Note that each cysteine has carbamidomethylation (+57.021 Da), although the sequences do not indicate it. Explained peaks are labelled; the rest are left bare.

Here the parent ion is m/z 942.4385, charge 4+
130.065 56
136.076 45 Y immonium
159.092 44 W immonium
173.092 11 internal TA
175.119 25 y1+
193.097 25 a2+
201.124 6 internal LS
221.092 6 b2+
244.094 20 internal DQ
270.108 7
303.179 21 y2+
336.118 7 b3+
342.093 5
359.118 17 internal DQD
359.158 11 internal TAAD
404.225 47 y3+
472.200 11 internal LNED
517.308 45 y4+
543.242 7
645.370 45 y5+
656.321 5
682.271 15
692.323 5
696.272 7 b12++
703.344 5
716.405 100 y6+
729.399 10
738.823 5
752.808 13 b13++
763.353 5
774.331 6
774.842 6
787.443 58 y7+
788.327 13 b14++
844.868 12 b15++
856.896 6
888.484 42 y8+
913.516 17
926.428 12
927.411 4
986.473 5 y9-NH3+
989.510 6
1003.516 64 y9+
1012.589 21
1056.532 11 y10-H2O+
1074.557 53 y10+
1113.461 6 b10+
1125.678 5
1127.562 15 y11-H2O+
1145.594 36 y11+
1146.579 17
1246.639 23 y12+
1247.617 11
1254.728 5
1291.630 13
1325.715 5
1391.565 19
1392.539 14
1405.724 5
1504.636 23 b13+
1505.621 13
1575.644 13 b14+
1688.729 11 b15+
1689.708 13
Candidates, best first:
1. GYDQDAYDGKDYIALNEDLSSWTAADTAAQITQR as its M+1 isotope (0.90)
Mods: none
Calculated monoisotopic mass: 3764.7078 Da
Share of listed intensity explained: 73%
Observed mass: 3765.725 Da (M+1 peak)

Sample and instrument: Sample from Homo sapiens. Recorded for this sample: fraction: 05. Fragmentation mode: HCD.